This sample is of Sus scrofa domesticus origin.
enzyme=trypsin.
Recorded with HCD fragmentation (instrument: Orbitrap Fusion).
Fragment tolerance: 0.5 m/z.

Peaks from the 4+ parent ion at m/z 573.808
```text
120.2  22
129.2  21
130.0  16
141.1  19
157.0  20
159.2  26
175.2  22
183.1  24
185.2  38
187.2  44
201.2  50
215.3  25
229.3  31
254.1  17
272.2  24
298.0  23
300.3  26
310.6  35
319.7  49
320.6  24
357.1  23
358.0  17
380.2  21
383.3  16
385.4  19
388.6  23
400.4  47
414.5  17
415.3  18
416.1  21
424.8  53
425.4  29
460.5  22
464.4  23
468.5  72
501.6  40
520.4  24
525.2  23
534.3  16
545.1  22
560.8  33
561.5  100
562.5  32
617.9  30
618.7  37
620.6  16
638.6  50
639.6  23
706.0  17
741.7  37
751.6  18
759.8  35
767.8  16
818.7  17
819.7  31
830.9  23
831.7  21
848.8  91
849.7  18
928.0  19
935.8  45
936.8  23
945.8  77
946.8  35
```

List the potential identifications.
KGVEFPTADLDALSPIHTPQR (confidence 0.99)

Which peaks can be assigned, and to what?
y(1) at 175.2 | y(3) at 400.4 | y(4) at 501.6 | y(5) at 638.6 | y(6) at 751.6 | y(7) at 848.8 | y(8) at 935.8 | y(8) 2+ at 468.5 | y(9) 2+ at 525.2 | y(10) 2+ at 560.8 | y(11) 2+ at 617.9 | y(14) 2+ at 767.8 | b(4) at 414.5 | b(5) at 561.5 | b(7) at 759.8 | b(8) 2+ at 416.1 | b(9) at 945.8 | y(5)-H2O at 620.6 | b(8) or y(7)-H2O at 830.9 | immonium F at 120.2 | b(5) 13C at 562.5 | y(5) 13C at 639.6 | y(7) 13C at 849.7 | y(8) 13C at 936.8 | b(9) 13C at 946.8

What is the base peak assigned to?
It is b(5) at m/z 561.5: the first 5 residues (KGVEF), charge 1+.

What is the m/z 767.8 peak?
Assignment for m/z 767.8: y(14) 2+, i.e. the last 14 residues (ADLDALSPIHTPQR), charge 2+.